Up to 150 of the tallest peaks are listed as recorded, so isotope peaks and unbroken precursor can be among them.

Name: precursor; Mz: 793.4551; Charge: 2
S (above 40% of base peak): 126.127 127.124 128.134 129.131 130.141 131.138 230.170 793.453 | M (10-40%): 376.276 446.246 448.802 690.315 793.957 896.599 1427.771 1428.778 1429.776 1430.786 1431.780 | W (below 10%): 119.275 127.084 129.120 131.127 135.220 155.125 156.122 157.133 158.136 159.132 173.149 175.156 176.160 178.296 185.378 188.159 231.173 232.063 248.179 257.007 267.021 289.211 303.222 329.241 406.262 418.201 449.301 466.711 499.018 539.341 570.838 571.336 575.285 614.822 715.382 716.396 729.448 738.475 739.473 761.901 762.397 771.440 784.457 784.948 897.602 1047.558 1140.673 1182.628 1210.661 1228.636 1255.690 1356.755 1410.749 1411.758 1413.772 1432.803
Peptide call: (+229.16)-TDEDK(+229.16)YK(+229.16)
Confidence: 0.99
PTMs: a TMT 6/10/11-plex tag on the N-terminus, a TMT 6/10/11-plex tag on K5 and a TMT 6/10/11-plex tag on K7
Formula: C62[13C]12H119N12[15N]3O22
Calculated monoisotopic mass: 1584.8968 Da
Backbone bonds with an ion: 6 of 6
From protein: Neurolysin, mitochondrial (Nln, Q91YP2)
Position in protein: 234-240
Protein's organism: Mus musculus
Measured neutral mass: 1584.896 Da
Order not shown by the fragments: none
Assigned peaks: 126.13 is reporter; 127.12 is reporter; 128.13 is reporter; 129.13 is reporter; 130.14 is reporter; 131.14 is reporter; 230.17 is intact tag; 231.17 is intact tag isotope; 303.22 is a1; 376.28 is y1; 446.25 is b2; 539.34 is y2; 570.84 is y5 2+; 571.34 is y5 2+ isotope; 575.29 is b3; 690.32 is b4; 784.46 is prec-H2O 2+; 784.95 is prec-NH3 2+; 793.45 is prec 2+; 793.96 is prec 2+ isotope; 896.60 is y3; 897.60 is y3 isotope; 1140.67 is y5; 1255.69 is y6

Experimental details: The study's record names Homo sapiens and Mus musculus. Recorded for this sample: method: TMT isobaric labelling, high pH reversed-phase fractionation, nanoLC-MS/MS DDA; fraction: fraction 10. Protease used: trypsin. The fragmentation method was HCD.